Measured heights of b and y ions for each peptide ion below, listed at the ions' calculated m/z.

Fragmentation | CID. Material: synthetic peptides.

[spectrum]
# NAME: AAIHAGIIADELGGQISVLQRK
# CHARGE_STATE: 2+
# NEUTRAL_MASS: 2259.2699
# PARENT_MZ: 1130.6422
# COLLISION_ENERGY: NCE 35
Peak	Mass	rel_int	Ion
1	393.224	13	b(4)
2	431.272	8	y(3)
3	464.262	25	b(5)
4	521.283	34	b(6)
5	544.357	20	y(4)
6	588.325	3	b(12)++
7	616.835	3	b(13)++
8	634.367	49	b(7)
9	643.425	12	y(5)
10	645.346	2	b(14)++
11	664.388	2	y(12)++
12	709.375	3	b(15)++
13	721.902	3	y(13)++
14	730.457	37	y(6)
15	747.451	42	b(8)
16	757.420	8	y(14)++
17	809.433	3	b(17)++
18	813.962	3	y(15)++
19	818.488	31	b(9)
20	843.541	22	y(7)
21	870.504	8	y(16)++
22	899.015	7	y(17)++
23	915.510	3	b(19)++
24	933.515	85	b(10)
25	934.534	59	y(18)++
26	971.600	11	y(8)
27	979.539	8	b(20)++
28	1003.063	77	y(19)++
29	1028.621	23	y(9)
30	1057.589	37	b(21)++
31	1059.605	12	y(20)++
32	1062.558	40	b(11)
33	1085.643	68	y(10)
34	1095.124	18	y(21)++
35	1175.642	35	b(12)
36	1198.727	28	y(11)
37	1232.663	23	b(13)
38	1289.685	10	b(14)
39	1327.769	100	y(12)
40	1417.743	13	b(15)
41	1442.796	37	y(13)
42	1513.833	65	y(14)
43	1530.828	23	b(16)
44	1617.859	7	b(17)
45	1626.917	58	y(15)
46	1716.928	11	b(18)
47	1740.001	13	y(16)
48	1797.023	35	y(17)
49	1830.012	4	b(19)
50	1868.060	23	y(18)
51	1958.071	4	b(20)

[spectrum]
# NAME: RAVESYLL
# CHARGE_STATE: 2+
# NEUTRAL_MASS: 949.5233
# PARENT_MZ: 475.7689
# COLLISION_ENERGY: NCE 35
Peak	Mass	rel_int	Ion
1	245.186	11	y(2)
2	327.214	1	b(3)
3	353.680	8	b(6)++
4	408.249	3	y(3)
5	410.222	100	b(7)++
6	456.257	4	b(4)
7	495.281	2	y(4)
8	543.289	3	b(5)
9	706.352	41	b(6)
10	819.436	69	b(7)

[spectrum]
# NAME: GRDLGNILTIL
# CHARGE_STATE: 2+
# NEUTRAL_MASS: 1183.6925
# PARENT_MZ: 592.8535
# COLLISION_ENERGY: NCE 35
Peak	Mass	rel_int	Ion
1	245.186	14	y(2)
2	346.234	8	y(3)
3	420.240	3	b(8)++
4	442.241	3	b(4)
5	459.318	11	y(4)
6	470.764	28	b(9)++
7	527.306	100	b(10)++
8	564.343	36	y(10)++
9	613.305	6	b(6)
10	726.389	22	b(7)
11	839.473	36	b(8)
12	940.521	44	b(9)
13	1053.605	6	b(10)

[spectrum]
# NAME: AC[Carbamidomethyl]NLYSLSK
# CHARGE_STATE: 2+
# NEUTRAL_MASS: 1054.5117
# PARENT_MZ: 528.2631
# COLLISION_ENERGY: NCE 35
Peak	Mass	rel_int	Ion
1	232.075	27	b(2)
2	234.145	7	y(2)
3	346.118	9	b(3)
4	347.229	5	y(3)
5	434.261	23	y(4)
6	459.202	20	b(4)
7	492.745	18	y(8)++
8	597.324	46	y(5)
9	622.265	9	b(5)
10	709.297	2	b(6)
11	710.408	18	y(6)
12	822.381	4	b(7)
13	824.451	100	y(7)
14	909.413	3	b(8)

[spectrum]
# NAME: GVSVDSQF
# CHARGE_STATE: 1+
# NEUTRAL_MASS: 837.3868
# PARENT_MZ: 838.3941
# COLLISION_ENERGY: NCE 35
Peak	Mass	rel_int	Ion
1	294.145	7	y(2)
2	343.198	5	b(4)
3	381.177	7	y(3)
4	458.225	26	b(5)
5	496.204	21	y(4)
6	545.257	18	b(6)
7	595.272	18	y(5)
8	673.315	100	b(7)
9	682.304	58	y(6)

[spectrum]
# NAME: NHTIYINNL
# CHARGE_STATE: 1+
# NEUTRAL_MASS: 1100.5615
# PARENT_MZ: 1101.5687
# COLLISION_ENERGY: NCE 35
Peak	Mass	rel_int	Ion
1	353.157	7	b(3)
2	360.188	4	y(3)
3	466.241	29	b(4)
4	473.272	4	y(4)
5	629.304	65	b(5)
6	636.335	16	y(5)
7	742.388	100	b(6)
8	749.419	10	y(6)
9	850.467	10	y(7)
10	856.431	46	b(7)
11	970.474	94	b(8)
12	987.526	17	y(8)

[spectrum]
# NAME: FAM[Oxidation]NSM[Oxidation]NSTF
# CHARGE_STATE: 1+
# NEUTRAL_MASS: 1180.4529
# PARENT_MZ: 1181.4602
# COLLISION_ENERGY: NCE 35
Peak	Mass	rel_int	Ion
1	480.191	8	b(4)
2	567.223	17	b(5)
3	615.244	13	y(5)
4	702.276	26	y(6)
5	714.259	18	b(6)
6	816.319	28	y(7)
7	828.302	75	b(7)
8	915.333	67	b(8)
9	963.355	100	y(8)
10	1016.381	74	b(9)
11	1034.392	11	y(9)

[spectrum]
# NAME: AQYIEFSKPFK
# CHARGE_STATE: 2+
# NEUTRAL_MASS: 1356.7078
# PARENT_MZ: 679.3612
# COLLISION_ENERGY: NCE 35
Peak	Mass	rel_int	Ion
1	200.103	10	b(2)
2	294.181	4	y(2)
3	363.166	34	b(3)
4	391.234	36	y(3)
5	441.740	3	y(7)++
6	476.250	7	b(4)
7	498.282	5	y(8)++
8	519.329	16	y(4)
9	532.774	1	b(9)++
10	579.813	84	y(9)++
11	605.293	10	b(5)
12	606.361	28	y(5)
13	643.843	14	y(10)++
14	752.361	7	b(6)
15	753.429	57	y(6)
16	839.393	10	b(7)
17	882.472	100	y(7)
18	967.488	7	b(8)
19	995.556	70	y(8)
20	1064.541	2	b(9)
21	1158.619	84	y(9)
22	1211.609	7	b(10)

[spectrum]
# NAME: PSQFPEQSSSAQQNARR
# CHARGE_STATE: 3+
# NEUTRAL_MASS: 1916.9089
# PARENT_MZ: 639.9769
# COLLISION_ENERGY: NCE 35
Peak	Mass	rel_int	Ion
1	313.151	5	b(3)
2	460.219	7	b(4)
3	552.779	2	y(10)++
4	616.808	4	y(11)++
5	681.329	3	y(12)++
6	729.856	100	y(13)++
7	803.390	52	y(14)++
8	867.419	29	y(15)++
9	910.935	30	y(16)++

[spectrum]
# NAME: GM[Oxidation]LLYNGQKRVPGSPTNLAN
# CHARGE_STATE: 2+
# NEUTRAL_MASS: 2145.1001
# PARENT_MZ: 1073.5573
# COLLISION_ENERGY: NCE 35
Peak	Mass	rel_int	Ion
1	629.325	22	y(6)
2	858.445	11	y(16)++
3	870.432	89	y(9)
4	914.987	22	y(17)++
5	969.500	11	y(10)
6	971.529	33	y(18)++
7	1007.531	78	b(19)++
8	1021.514	11	b(9)
9	1125.601	44	y(11)
10	1177.615	22	b(10)
11	1253.696	11	y(12)
12	1276.683	100	b(11)
13	1438.776	22	y(14)
14	1517.789	22	b(14)